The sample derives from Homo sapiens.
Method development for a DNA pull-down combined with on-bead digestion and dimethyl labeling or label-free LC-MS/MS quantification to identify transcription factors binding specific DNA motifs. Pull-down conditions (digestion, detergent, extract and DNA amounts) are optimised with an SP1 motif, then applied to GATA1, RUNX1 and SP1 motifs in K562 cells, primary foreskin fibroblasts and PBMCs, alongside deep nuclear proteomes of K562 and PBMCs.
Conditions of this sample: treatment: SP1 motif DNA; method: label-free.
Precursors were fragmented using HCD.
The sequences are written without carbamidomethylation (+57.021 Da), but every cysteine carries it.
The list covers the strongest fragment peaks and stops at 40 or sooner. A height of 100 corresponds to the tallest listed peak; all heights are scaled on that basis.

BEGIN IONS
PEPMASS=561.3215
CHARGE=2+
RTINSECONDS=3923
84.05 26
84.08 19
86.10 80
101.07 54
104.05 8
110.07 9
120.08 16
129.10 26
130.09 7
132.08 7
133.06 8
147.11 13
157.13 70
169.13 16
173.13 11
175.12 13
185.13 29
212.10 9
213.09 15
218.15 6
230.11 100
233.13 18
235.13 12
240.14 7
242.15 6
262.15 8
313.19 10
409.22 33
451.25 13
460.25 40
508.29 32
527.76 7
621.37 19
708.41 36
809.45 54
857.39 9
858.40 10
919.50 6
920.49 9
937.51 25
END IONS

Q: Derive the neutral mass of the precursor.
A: 1120.628 Da, i.e. (m/z − 1.00728) × 2.

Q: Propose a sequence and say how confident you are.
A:
1) ALQTSLVFSR - confident

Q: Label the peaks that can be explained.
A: 175.12 y1 | 262.15 y2 | 409.22 y3 | 508.29 y4 | 621.37 y5 | 708.41 y6 | 809.45 y7 | 937.51 y8 | 185.13 b2 | 313.19 b3 | 919.50 y8-18 | 920.49 y8-17 | 460.25 y8-18^2 | 157.13 a2 | 212.10 internal-QT-18 | 230.11 internal-QT | 242.15 internal-LQ | 84.05 imm. Q-17 | 86.10 imm. L/I | 101.07 imm. Q | 120.08 imm. F

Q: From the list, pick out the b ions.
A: b2 and b3.

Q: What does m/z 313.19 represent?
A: What appears at m/z 313.19 is b3, namely the first 3 residues (ALQ), charge 1+.

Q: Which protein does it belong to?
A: DNA-dependent protein kinase catalytic subunit (PRKDC, P78527), residues 52 to 61.

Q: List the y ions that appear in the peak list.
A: y1, y2, y3, y4, y5, y6, y7 and y8.